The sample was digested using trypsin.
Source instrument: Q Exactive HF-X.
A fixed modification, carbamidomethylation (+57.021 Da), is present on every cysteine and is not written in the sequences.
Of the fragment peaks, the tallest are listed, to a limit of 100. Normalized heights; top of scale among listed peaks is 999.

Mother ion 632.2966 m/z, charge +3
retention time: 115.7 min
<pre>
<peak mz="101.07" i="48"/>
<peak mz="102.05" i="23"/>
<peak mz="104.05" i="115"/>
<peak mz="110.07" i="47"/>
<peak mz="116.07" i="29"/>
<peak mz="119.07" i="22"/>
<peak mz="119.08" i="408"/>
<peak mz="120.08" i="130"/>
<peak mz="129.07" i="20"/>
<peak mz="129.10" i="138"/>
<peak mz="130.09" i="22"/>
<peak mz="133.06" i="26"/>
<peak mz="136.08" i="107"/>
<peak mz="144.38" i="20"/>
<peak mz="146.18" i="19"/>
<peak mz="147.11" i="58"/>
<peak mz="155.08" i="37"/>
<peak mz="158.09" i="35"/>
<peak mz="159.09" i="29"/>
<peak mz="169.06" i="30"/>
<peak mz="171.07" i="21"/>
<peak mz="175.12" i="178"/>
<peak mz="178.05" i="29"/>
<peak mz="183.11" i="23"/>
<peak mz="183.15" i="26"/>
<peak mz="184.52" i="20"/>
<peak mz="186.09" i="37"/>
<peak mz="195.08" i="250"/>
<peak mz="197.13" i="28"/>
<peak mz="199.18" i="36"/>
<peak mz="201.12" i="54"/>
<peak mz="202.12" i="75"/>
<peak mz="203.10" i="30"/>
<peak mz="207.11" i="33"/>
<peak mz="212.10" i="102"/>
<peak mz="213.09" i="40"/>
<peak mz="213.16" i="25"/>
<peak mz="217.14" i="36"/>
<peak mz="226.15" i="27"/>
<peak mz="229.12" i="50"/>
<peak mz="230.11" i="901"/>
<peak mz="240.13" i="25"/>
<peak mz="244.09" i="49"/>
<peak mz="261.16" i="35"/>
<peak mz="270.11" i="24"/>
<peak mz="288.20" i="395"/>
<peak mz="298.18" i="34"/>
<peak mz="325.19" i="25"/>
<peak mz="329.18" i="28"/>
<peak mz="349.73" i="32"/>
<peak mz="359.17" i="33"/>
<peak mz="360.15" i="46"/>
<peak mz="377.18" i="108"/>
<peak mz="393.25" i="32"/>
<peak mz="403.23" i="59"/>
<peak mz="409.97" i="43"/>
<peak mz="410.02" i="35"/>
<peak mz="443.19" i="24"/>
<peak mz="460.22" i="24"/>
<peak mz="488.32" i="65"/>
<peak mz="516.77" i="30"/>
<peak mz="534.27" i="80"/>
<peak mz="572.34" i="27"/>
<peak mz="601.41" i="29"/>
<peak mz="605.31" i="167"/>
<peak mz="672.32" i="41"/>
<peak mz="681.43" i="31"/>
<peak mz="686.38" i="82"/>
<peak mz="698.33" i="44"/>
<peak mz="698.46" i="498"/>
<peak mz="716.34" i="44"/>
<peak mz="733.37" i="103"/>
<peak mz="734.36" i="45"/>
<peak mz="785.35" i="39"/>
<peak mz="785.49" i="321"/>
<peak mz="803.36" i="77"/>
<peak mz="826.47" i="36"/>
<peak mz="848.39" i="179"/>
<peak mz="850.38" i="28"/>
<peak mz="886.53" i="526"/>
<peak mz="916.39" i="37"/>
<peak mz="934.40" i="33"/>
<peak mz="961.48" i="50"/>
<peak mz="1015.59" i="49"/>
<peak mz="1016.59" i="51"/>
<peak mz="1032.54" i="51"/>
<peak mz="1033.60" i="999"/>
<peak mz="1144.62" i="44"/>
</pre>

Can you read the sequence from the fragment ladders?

A precursor at m/z 632.2966 with charge 3+ means a neutral mass of 1893.868 Da.

y series from the C-terminal end, starting value H2O + H+ (19.018):
y1 175.12: +156.10 = R
y2 288.20: +113.08 = L/I
y3 403.23: +115.03 = D
y4 534.27: +131.04 = M
y5 605.31: +71.04 = A
y6 733.37: +128.06 = Q
y7 848.39: +115.02 = D
y8 961.48: +113.09 = L/I
Delta (MH+ - last y): 933.40 = a gap, not read here

From the N-terminus, the b series, with one proton (1.007) as its origin:
b? 329.18: +328.17 = a gap, not read here
b? 672.32: +343.14 = a gap, not read here
b? 803.36: +131.04 = M
b? 934.40: +131.04 = M

Partial sequence: [328.17 Da][343.14 Da]MMLDQAMDLR. Read L as L or I.

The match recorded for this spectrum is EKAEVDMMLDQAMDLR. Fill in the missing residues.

- EKA: calculated 328.175, observed 328.17
- EVD: calculated 343.138, observed 343.14
Calculated mass 1893.863 Da; observed 1893.868 Da.

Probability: 99%
Peaks accounted for: 101.07 [imm Q], 102.05 [a1], 104.05 [imm M], 158.09 [y1-NH3], 175.12 [y1], 202.12 [y3^2+], 240.13 [b2-H2O], 288.20 [y2], 329.18 [b3], 403.23 [y3], 534.27 [y4], 605.31 [y5], 672.32 [b6], 716.34 [y6-NH3], 733.37 [y6], 785.35 [b7-H2O], 803.36 [b7], 848.39 [y7], 916.39 [b8-H2O], 934.40 [b8], 961.48 [y8]